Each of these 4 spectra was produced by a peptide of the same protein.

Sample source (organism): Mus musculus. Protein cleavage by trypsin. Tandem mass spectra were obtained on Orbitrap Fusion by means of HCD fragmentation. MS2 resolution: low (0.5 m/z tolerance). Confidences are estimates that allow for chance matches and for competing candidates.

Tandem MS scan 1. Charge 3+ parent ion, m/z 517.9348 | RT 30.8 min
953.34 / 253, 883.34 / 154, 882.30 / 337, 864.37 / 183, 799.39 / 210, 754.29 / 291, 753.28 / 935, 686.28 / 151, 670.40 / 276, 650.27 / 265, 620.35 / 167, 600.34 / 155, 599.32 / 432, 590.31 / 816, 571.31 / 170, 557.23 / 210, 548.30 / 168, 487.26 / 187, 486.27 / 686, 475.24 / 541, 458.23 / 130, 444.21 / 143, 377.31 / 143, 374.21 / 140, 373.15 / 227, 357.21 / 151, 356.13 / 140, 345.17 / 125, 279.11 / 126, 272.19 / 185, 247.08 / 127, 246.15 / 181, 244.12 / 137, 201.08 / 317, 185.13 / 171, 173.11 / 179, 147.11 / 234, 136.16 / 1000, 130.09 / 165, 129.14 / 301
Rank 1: DKEIIAEYDTQVK
Conf.: high
Peak assignments:
953.34 / 253 = y8, 883.34 / 154 = y7 iso1, 882.30 / 337 = y7, 864.37 / 183 = y7-H2O, 799.39 / 210 = b7, 754.29 / 291 = y6 iso1, 753.28 / 935 = y6, 686.28 / 151 = unassigned, 670.40 / 276 = b6, 650.27 / 265 = unassigned, 620.35 / 167 = unassigned, 600.34 / 155 = b5 iso1, 599.32 / 432 = b5, 590.31 / 816 = y5, 571.31 / 170 = a5, 557.23 / 210 = unassigned, 548.30 / 168 = unassigned, 487.26 / 187 = b4 iso1, 486.27 / 686 = b4, 475.24 / 541 = y4, 458.23 / 130 = y4-NH3 or a4, 444.21 / 143 = unassigned, 377.31 / 143 = y6++, 374.21 / 140 = y3, 373.15 / 227 = b3, 357.21 / 151 = y3-NH3, 356.13 / 140 = b3-NH3 or y3-H2O, 345.17 / 125 = a3, 279.11 / 126 = unassigned, 272.19 / 185 = unassigned, 247.08 / 127 = unassigned, 246.15 / 181 = y2, 244.12 / 137 = b2, 201.08 / 317 = unassigned, 185.13 / 171 = unassigned, 173.11 / 179 = unassigned, 147.11 / 234 = y1, 136.16 / 1000 = Y immonium, 130.09 / 165 = unassigned, 129.14 / 301 = y1-H2O

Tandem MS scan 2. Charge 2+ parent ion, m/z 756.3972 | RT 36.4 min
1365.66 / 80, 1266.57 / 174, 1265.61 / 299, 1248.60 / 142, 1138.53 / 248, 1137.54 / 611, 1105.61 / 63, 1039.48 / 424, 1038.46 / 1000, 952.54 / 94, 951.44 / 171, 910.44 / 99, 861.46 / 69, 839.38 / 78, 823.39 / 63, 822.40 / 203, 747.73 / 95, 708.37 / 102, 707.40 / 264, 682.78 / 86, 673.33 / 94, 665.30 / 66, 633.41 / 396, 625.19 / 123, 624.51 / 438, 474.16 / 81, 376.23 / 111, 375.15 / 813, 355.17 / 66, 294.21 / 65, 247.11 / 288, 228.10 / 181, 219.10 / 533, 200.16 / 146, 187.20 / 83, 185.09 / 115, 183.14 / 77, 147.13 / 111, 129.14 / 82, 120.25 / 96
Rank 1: FVQVSEDSGRLFK
Conf.: very high
Peak assignments:
1365.66 / 80 = b12, 1266.57 / 174 = y11 iso1, 1265.61 / 299 = y11, 1248.60 / 142 = y11-NH3, 1138.53 / 248 = y10 iso1, 1137.54 / 611 = y10, 1105.61 / 63 = b10, 1039.48 / 424 = y9 iso1, 1038.46 / 1000 = y9, 952.54 / 94 = y8 iso1, 951.44 / 171 = y8, 910.44 / 99 = unassigned, 861.46 / 69 = unassigned, 839.38 / 78 = unassigned, 823.39 / 63 = y7 iso1, 822.40 / 203 = y7, 747.73 / 95 = unassigned, 708.37 / 102 = y6 iso1, 707.40 / 264 = y6, 682.78 / 86 = y12++, 673.33 / 94 = b6-NH3, 665.30 / 66 = unassigned, 633.41 / 396 = y11++, 625.19 / 123 = unassigned, 624.51 / 438 = y11-H2O++, 474.16 / 81 = b4, 376.23 / 111 = b3 iso1, 375.15 / 813 = b3, 355.17 / 66 = unassigned, 294.21 / 65 = y2, 247.11 / 288 = b2, 228.10 / 181 = unassigned, 219.10 / 533 = a2, 200.16 / 146 = unassigned, 187.20 / 83 = unassigned, 185.09 / 115 = unassigned, 183.14 / 77 = unassigned, 147.13 / 111 = y1, 129.14 / 82 = y1-H2O, 120.25 / 96 = unassigned

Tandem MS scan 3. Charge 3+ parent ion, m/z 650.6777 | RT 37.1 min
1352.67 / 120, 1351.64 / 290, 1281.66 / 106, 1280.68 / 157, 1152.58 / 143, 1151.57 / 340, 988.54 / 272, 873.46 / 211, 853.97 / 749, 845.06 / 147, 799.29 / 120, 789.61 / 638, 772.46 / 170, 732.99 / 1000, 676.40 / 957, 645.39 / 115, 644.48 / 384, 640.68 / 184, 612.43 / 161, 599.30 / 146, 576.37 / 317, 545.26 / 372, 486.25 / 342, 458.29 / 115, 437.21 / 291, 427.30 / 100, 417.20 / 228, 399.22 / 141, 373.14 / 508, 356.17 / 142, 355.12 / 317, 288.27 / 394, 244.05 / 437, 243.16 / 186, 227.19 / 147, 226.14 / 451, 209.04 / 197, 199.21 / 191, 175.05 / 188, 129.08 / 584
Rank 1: DKEIIAEYDTQVKEIR
Conf.: very high
Peak assignments:
1352.67 / 120 = y11 iso1, 1351.64 / 290 = y11, 1281.66 / 106 = y10 iso1, 1280.68 / 157 = y10, 1152.58 / 143 = y9 iso1, 1151.57 / 340 = y9, 988.54 / 272 = y8, 873.46 / 211 = y7, 853.97 / 749 = y14++, 845.06 / 147 = y14-H2O++, 799.29 / 120 = b7, 789.61 / 638 = y13++, 772.46 / 170 = y6, 732.99 / 1000 = y12++, 676.40 / 957 = y11++, 645.39 / 115 = y5 iso1, 644.48 / 384 = y5, 640.68 / 184 = y10++, 612.43 / 161 = y15+++, 599.30 / 146 = b5, 576.37 / 317 = y9++, 545.26 / 372 = y4, 486.25 / 342 = b4, 458.29 / 115 = a4, 437.21 / 291 = y7++, 427.30 / 100 = unassigned, 417.20 / 228 = y3, 399.22 / 141 = y3-H2O, 373.14 / 508 = b3, 356.17 / 142 = unassigned, 355.12 / 317 = b3-H2O, 288.27 / 394 = y2, 244.05 / 437 = b2, 243.16 / 186 = unassigned, 227.19 / 147 = unassigned, 226.14 / 451 = b2-H2O, 209.04 / 197 = y3++, 199.21 / 191 = unassigned, 175.05 / 188 = y1, 129.08 / 584 = unassigned

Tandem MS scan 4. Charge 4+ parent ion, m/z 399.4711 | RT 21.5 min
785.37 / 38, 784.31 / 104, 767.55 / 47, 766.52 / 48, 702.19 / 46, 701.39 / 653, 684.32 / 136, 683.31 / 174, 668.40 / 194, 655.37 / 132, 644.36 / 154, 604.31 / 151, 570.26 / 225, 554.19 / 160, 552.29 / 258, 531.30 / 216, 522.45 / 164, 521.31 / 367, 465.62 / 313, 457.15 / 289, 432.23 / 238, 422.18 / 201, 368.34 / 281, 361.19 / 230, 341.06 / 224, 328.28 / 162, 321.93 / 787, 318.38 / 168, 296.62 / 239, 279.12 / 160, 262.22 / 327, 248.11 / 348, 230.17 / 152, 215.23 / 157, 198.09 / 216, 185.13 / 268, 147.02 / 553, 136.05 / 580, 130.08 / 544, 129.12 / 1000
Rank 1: MKEYLEGRNLITK
Conf.: very high
Peak assignments:
785.37 / 38 = unassigned, 784.31 / 104 = unassigned, 767.55 / 47 = unassigned, 766.52 / 48 = unassigned, 702.19 / 46 = unassigned, 701.39 / 653 = unassigned, 684.32 / 136 = unassigned, 683.31 / 174 = unassigned, 668.40 / 194 = y11++, 655.37 / 132 = unassigned, 644.36 / 154 = unassigned, 604.31 / 151 = y10++, 570.26 / 225 = y5-H2O, 554.19 / 160 = unassigned, 552.29 / 258 = b4, 531.30 / 216 = unassigned, 522.45 / 164 = unassigned, 521.31 / 367 = unassigned, 465.62 / 313 = y8++, 457.15 / 289 = unassigned, 432.23 / 238 = unassigned, 422.18 / 201 = unassigned, 368.34 / 281 = unassigned, 361.19 / 230 = y3, 341.06 / 224 = unassigned, 328.28 / 162 = unassigned, 321.93 / 787 = unassigned, 318.38 / 168 = unassigned, 296.62 / 239 = unassigned, 279.12 / 160 = unassigned, 262.22 / 327 = unassigned, 248.11 / 348 = y2, 230.17 / 152 = y2-H2O, 215.23 / 157 = unassigned, 198.09 / 216 = unassigned, 185.13 / 268 = unassigned, 147.02 / 553 = y1, 136.05 / 580 = Y immonium, 130.08 / 544 = unassigned, 129.12 / 1000 = y1-H2O

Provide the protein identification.
SLIT-ROBO Rho GTPase-activating protein 2 (Srgap2, Q91Z67).

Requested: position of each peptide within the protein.
DKEIIAEYDTQVK (10-22), DKEIIAEYDTQVKEIR (10-25), FVQVSEDSGRLFK (128-140), MKEYLEGRNLITK (454-466).

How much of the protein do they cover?
42 of its 1071 residues (4%).